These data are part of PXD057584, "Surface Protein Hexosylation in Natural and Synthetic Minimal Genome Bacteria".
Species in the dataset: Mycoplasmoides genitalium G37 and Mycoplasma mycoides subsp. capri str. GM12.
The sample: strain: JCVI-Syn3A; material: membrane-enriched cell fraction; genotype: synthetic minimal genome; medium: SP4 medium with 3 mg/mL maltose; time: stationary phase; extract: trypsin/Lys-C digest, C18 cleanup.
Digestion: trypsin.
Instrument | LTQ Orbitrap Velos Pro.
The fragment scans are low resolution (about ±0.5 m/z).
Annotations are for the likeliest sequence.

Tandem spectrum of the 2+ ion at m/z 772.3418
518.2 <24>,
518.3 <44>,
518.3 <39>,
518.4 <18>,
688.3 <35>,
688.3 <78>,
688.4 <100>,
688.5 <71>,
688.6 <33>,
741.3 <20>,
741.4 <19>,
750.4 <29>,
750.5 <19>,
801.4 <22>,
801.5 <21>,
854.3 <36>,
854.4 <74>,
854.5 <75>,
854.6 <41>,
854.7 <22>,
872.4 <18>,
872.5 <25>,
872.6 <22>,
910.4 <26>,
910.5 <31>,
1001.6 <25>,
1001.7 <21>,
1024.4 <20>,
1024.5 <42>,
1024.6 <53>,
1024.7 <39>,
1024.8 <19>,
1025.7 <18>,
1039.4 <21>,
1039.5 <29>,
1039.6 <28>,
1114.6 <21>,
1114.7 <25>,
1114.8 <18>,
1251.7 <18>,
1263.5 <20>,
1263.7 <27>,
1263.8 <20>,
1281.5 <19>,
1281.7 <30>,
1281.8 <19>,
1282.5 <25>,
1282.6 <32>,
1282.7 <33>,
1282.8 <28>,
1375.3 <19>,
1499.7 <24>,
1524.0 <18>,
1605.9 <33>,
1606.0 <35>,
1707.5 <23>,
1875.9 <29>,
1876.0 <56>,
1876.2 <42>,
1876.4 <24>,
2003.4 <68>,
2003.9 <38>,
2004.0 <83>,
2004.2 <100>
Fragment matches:
910.5: y7
1039.4: y8 or b8
1263.7: y10-H2O
1281.7: y10
1282.7: b10
Putative peptide: FDELEEEFKDDK
Match probability: 0.90
Modifications: none | Explained intensity: 6% | Backbone bonds with an ion: 3 of 11 | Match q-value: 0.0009 | Protein match: Protein translocase subunit SecA (secA, Q6MUE3) | Residues: 812-823 | Order not fixed by the main ion series: F1-D2, E3-E5, E6-D10, D11-K12